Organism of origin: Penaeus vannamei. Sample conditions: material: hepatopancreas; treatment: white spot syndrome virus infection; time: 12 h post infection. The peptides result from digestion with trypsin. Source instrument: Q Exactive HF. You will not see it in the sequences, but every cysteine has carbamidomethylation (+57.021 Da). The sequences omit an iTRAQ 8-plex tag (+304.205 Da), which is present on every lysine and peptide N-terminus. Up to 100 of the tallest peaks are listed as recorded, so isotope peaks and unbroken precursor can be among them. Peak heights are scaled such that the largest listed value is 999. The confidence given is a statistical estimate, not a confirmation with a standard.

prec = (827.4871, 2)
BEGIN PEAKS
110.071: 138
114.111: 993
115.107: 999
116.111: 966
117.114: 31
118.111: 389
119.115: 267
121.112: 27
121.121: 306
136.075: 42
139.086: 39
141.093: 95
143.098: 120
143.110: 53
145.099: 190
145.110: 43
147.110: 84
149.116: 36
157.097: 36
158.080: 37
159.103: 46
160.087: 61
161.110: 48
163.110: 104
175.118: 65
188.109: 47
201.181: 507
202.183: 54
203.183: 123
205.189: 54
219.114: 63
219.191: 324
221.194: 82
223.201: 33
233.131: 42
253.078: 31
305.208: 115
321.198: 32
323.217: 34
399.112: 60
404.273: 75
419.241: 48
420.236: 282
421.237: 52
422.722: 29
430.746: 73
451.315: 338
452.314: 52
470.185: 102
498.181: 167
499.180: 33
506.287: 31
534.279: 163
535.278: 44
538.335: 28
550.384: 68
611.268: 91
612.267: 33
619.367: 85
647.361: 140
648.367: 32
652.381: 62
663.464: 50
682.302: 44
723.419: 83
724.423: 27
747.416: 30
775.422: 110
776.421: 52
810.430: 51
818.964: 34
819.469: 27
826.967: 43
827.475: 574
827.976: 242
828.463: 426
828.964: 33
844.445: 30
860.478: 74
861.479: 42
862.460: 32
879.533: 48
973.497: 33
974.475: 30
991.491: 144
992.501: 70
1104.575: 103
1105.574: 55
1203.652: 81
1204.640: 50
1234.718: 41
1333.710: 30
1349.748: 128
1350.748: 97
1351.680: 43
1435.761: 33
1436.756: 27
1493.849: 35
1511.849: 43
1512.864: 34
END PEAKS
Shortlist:
1. DNLQSELVK, probability 99%
Molecular formula: C58[13C]14H124N18[15N]2O23 | Cleavages seen: 8 of 8 | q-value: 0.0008 | Protein: Dynamin-1-like protein (C7M84_003194, A0A423TNS3) | Position in protein: 162-170 | Taxon: Penaeus vannamei | Neutral mass: 1652.960 Da | Order taken from the database: none
Annotation:
114.111  tag reporter
115.107  tag reporter
116.111  tag reporter
117.114  tag reporter
118.111  tag reporter
119.115  tag reporter
121.112  tag reporter
121.121  tag reporter
305.208  whole tag
420.236  b1
421.237  b1 M+1
451.315  y1
452.314  y1 M+1
506.287  a2
534.279  b2
535.278  b2 M+1
550.384  y2
619.367  a3
647.361  b3
648.367  b3 M+1
663.464  y3
775.422  b4
776.421  b4 M+1
818.964  prec-NH3++
819.469  prec-NH3++ M+1
827.475  prec++
827.976  prec++ M+1
844.445  b5-H2O
862.460  b5
879.533  y5
974.475  b6-NH3
991.491  b6
992.501  b6 M+1
1104.575  b7
1105.574  b7 M+1
1203.652  b8
1234.718  y8